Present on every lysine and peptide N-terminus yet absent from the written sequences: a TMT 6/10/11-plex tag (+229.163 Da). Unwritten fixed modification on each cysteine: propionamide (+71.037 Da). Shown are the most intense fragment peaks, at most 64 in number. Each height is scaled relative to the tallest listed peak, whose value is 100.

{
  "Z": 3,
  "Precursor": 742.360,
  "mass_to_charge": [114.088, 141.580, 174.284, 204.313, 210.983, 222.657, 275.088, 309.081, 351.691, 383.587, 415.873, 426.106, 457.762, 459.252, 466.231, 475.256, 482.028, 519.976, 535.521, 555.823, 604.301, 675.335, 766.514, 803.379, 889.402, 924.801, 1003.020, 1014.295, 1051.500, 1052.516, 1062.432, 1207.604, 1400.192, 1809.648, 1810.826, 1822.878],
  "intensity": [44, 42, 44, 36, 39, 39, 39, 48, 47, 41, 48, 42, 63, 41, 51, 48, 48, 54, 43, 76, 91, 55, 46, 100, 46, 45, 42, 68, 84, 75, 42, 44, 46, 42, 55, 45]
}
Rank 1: ACEAQQSGVGFCNLSSPR (probable, 90%)
Modified residues: only the fixed ones; Formula: C89[13C]4H150N27[15N]O31S2; Monoisotopic mass: 2224.0568 Da; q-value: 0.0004; Precursor neutral mass: 2224.058 Da; Order not shown by the fragments: A1-C2, Q6-S7, G8-V9, G10-R18
Interpreted peaks: 475.256: b2, 604.301: b3, 675.335: b4, 803.379: b5, 1051.500: y9, 1207.604: y11

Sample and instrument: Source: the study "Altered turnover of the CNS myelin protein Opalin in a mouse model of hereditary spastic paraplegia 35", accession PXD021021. The biological material was derived from Mus musculus. Sample conditions: material: brain myelin; mixed conditions: wild type and FA2H knockout at 6, 13 and 17 months. Digestion of the proteins employed trypsin. Spectra were acquired on LTQ Orbitrap Velos. Where isotope peaks gave a fragment's charge, it was converted to its singly charged m/z.